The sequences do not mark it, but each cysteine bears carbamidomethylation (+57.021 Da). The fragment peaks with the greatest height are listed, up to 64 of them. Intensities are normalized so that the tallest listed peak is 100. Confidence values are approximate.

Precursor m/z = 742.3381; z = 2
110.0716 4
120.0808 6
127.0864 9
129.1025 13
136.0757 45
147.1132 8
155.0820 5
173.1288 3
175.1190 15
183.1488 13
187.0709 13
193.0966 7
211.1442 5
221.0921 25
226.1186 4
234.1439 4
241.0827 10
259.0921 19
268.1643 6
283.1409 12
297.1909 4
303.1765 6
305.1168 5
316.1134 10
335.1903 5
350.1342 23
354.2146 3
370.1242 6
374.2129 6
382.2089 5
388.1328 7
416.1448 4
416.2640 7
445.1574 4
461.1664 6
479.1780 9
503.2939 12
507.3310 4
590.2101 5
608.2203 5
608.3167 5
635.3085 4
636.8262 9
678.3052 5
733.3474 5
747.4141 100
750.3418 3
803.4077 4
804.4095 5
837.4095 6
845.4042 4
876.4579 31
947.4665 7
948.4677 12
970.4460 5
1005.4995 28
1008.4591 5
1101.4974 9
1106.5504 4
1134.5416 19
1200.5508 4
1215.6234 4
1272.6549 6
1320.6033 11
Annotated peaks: y_1 +R (175.1190); y_2 +Q (303.1765); y_3 +L (416.2640); y_4 +S (503.2939); y_6 +PF (747.4141); y_6^2+ (374.2129); y_7 +E (876.4579); y_8 +E (1005.4995); y_9 +E (1134.5416); y_11 +GE (1320.6033); b_2 +YG (221.0921); b_3 +E (350.1342); b_4 +E (479.1780); b_5 +E (608.2203); b_4-H2O (461.1664); b_5-H2O (590.2101); a_2 (193.0966); internal GE (187.0709); internal EE-H2O (241.0827); internal EE (259.0921); internal GEE (316.1134); internal EEE-H2O (370.1242); internal EEE (388.1328); internal GEEE (445.1574); immonium F (120.0808); immonium Y (136.0757)
Peptide: YGEEEEPFSLQR, very high
Mods: none; Monoisotopic mass: 1482.6627 Da; Explained intensity: 66%; Taxon: Psylliodes chrysocephalus; Stretches of unproven order: P7-F8

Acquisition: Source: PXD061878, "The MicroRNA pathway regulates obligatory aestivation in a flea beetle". The biological material was derived from Psylliodes chrysocephalus. The study asks whether the microRNA pathway regulates obligatory summer dormancy (aestivation) in the cabbage stem flea beetle. Female adults fed dsRNA against Dicer-1 and Drosha, or control dsRNA against GFP, were sampled before aestivation (5 days) and during aestivation (15 days), with controls also at 30 days. Whole-body proteomes were compared by label-free quantification. Conditions of this sample: material: whole body, adult females (pool of 4). The protease used was trypsin. Mass spectrometer: Q Exactive. Fragmentation method: HCD.